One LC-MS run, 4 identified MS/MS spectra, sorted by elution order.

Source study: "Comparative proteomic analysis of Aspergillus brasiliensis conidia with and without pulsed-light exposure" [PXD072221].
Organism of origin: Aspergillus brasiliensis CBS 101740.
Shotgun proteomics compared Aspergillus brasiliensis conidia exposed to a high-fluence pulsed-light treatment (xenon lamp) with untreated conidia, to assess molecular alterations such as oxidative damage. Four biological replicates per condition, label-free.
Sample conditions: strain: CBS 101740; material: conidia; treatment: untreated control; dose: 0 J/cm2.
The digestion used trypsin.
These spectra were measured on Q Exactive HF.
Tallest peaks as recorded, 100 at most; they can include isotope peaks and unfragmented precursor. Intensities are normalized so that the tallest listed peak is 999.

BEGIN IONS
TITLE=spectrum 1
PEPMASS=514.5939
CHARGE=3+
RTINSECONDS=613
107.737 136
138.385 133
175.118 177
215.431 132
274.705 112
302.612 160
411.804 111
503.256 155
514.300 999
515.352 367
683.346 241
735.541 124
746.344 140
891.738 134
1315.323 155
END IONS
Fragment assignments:
175.118 → y1 +R
503.256 → y5
746.344 → y7 +NE
683.346 → b6
Rank 1: AERPTQINEGAEAR (confidence 90%)
Share of listed intensity explained: 22%
Cleavages seen: 4 of 13
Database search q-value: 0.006
From protein: FACT complex subunit (ASPBRDRAFT_195684, A0A1L9UN96)
Protein positions: 472-485

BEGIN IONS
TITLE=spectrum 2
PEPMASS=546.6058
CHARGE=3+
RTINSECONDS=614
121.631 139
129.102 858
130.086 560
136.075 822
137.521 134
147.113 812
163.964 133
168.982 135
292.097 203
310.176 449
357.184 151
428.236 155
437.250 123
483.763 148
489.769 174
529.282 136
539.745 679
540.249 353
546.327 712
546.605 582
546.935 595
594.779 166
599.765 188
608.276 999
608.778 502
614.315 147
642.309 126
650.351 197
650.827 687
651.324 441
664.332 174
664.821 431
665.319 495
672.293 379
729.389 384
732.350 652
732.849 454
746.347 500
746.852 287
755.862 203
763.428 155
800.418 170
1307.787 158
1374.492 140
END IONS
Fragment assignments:
147.113 → y1 +K
310.176 → y2 +Y
483.763 → y7²⁺
357.184 → b3 +RAE
672.293 → b6 +AED
539.745 → b9²⁺ +SYR
608.276 → b10²⁺ +H
664.821 → b11²⁺ +I
746.347 → b12²⁺ +Y
129.102 → y1-H2O
130.086 → y1-NH3
732.350 → y12-H2O²⁺
599.765 → b10-NH3²⁺
546.605 → parent³⁺
136.075 → Y immonium
540.249 → b9²⁺ 13C
546.935 → parent³⁺ 13C
608.778 → b10²⁺ 13C
665.319 → b11²⁺ 13C
732.849 → y12-H2O²⁺ 13C
746.852 → b12²⁺ 13C
Rank 1: RAEAEDSYRHIYK (confidence 99%)
Share of listed intensity explained: 68%
Cleavages seen: 6 of 12
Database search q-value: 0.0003
From protein: Nephrocystin 3-like N-terminal domain-containing protein (ASPBRDRAFT_162737, A0A1L9U5M6)
Protein positions: 1255-1267

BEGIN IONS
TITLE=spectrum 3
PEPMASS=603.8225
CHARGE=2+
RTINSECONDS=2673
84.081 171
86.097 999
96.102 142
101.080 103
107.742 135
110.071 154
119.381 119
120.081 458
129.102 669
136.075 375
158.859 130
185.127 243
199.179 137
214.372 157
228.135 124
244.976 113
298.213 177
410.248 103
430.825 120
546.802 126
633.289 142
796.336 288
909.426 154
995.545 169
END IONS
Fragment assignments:
633.289 → y5
796.336 → y6 +Y
909.426 → y7 +L
185.127 → b2 +LA
298.213 → b3 +L
129.102 → y1-H2O
84.081 → K-NH3 immonium
86.097 → L/I immonium
136.075 → Y immonium
Rank 1: LALLYEDNQK (confidence 90%)
Share of listed intensity explained: 58%
Cleavages seen: 4 of 9
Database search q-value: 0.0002
From protein: DNA damage-binding protein 1 (ASPBRDRAFT_122411, A0A1L9UP73)
Protein positions: 197-206

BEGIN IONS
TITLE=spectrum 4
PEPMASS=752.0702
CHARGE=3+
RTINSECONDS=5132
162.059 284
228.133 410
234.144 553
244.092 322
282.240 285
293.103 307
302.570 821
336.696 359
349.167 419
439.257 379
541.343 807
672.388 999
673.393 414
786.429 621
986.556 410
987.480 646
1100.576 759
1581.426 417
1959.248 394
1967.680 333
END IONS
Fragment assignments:
234.144 → y2 +SK
349.167 → y3 +D
672.388 → y6 +PLI
336.696 → y6²⁺
786.429 → y7 +N
986.556 → y9 +SL
1100.576 → y10 +N
228.133 → internal-NL
244.092 → internal-EN
673.393 → y6 13C
Rank 1: GAENLNLVETINSLNPLIDSK (confidence 90%)
Share of listed intensity explained: 53%
Cleavages seen: 6 of 20
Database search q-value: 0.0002
From protein: Pre-mRNA-splicing factor RSE1 (ASPBRDRAFT_205603, A0A1L9UNL8)
Protein positions: 407-427